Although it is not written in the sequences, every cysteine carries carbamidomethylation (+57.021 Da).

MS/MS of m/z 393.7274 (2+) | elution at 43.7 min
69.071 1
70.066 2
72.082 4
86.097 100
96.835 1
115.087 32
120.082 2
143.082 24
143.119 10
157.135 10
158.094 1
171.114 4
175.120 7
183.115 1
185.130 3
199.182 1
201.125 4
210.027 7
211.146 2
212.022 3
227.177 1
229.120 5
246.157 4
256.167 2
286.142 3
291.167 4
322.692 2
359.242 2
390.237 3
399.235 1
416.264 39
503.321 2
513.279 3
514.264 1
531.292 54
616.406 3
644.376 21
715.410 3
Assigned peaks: 175.120 [y1]; 246.157 [y2]; 359.242 [y3]; 416.264 [y4]; 531.292 [y5]; 644.376 [y6]; 322.692 [y6++]; 715.410 [y7]; 143.082 [b2]; 256.167 [b3]; 158.094 [y1-NH3]; 399.235 [y4-NH3]; 513.279 [y5-H2O]; 514.264 [y5-NH3]; 115.087 [a2]; 157.135 [AI-CO internal]; 185.130 [AI internal]; 201.125 [ID-CO internal]; 229.120 [ID internal]; 286.142 [IDG internal]; 86.097 [imm. L/I]
Putative peptide: AAIDGIAR 75%; or AALDGIAR 20%
Neutral mass: 785.440 Da
Likely interfering peptide: AVLIVSGK (2+, m/z 393.76): 171.114 [b2]; 291.167 [y3]; 390.237 [y4]; 503.321 [y5]; 616.406 [y6]

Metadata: The proteins were cleaved with trypsin. Data acquired on Q Exactive.